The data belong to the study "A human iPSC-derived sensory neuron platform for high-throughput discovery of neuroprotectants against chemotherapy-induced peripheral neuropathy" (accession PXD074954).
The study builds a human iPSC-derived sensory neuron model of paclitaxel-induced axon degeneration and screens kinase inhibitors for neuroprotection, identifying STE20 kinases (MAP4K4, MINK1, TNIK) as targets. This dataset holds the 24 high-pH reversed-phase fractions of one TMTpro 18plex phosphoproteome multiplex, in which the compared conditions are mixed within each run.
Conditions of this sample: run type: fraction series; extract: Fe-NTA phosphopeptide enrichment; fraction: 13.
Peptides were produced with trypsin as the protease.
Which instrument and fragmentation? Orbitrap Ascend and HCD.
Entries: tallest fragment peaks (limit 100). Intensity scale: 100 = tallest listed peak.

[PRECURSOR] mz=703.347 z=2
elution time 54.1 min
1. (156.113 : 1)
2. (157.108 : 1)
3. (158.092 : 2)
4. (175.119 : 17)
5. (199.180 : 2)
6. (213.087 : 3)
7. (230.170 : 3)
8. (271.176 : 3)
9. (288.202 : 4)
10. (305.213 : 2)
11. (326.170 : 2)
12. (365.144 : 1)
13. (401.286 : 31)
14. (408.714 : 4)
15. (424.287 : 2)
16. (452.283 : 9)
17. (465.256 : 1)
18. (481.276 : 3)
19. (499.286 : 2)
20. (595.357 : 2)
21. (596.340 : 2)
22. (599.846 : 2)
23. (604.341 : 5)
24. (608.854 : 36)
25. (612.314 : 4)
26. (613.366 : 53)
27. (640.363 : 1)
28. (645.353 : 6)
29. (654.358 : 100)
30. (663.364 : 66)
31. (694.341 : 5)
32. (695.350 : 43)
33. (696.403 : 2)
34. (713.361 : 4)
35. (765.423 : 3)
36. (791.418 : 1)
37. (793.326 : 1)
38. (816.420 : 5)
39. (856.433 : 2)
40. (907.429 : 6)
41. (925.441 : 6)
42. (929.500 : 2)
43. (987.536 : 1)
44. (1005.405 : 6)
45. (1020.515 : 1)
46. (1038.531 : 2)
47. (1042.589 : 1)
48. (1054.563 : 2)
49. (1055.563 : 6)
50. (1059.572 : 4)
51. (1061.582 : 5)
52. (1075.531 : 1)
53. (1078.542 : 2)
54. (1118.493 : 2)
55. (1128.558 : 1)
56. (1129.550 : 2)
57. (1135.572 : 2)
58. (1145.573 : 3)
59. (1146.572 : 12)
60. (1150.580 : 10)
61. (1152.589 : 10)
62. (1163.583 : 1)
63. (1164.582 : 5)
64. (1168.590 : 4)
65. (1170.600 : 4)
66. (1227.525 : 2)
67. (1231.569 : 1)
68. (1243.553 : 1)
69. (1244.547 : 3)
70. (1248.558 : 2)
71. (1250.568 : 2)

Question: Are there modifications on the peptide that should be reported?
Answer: Yes (a TMTpro tag on the N-terminus, carbamidomethylation on C2 and phosphorylation on T3).

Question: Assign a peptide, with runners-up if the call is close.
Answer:
1. [TMTpro]-FC[Carbamidomethyl]T[Phospho]PDLLR (prob. 99%)

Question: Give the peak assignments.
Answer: 175.119: y1, 288.202: y2, 401.286: y3, 613.366: y5, 452.283: b1, 612.314: b2, 793.326: b3, 1005.405: b5, 1118.493: b6, 1231.569: b7, 157.108: y1-18, 158.092: y1-17, 271.176: y2-17, 499.286: y4-17, 595.357: y5-18, 596.340: y5-17, 696.403: y6-98, 856.433: y7-98, 695.350: b3-98, 907.429: b5-98, 1020.515: b6-98, 424.287: a1, 654.358: precursor-98^2, 694.341: precursor-18^2, 213.087: int. PD, 326.170: int. PDL, 305.213: cleaved tag

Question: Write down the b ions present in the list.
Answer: b1, b2, b3, b5, b6 and b7.